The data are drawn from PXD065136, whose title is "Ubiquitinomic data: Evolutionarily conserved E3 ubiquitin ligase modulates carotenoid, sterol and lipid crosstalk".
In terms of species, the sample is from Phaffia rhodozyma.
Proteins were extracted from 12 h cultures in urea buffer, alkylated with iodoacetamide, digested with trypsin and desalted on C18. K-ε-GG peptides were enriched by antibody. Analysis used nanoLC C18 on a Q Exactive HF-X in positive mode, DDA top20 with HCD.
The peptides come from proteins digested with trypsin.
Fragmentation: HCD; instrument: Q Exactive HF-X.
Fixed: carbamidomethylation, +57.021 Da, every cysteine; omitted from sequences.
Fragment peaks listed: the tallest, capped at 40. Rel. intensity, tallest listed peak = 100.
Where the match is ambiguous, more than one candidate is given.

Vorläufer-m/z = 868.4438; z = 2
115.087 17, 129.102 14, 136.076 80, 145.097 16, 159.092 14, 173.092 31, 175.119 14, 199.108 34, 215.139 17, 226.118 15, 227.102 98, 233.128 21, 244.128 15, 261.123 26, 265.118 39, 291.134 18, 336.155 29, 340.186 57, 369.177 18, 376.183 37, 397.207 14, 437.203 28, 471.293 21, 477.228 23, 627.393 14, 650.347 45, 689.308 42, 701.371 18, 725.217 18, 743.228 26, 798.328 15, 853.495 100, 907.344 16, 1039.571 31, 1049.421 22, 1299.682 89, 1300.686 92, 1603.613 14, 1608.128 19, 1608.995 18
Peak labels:
  627.393 y5
  853.495 y7
  1039.571 y8
  1299.682 y10
  650.347 y10++
  173.092 b2
  336.155 b3
  437.203 b4
  129.102 y1-H2O
  145.097 a2
  136.076 immonium Y
  159.092 immonium W
  1300.686 y10 isotope
Rank 1: TAYTPYWPENRPLK
ID confidence: 0.90
Modifications: none | Elemental formula: C82H118N20O22 | Monoisotopic mass: 1734.8730 Da | Error: +0.1 ppm | Explained intensity: 46% | Bonds covered: 6 of 13 | Organism: Phaffia rhodozyma | Neutral mass: 1734.873 Da | Termini: one end was not made by the enzyme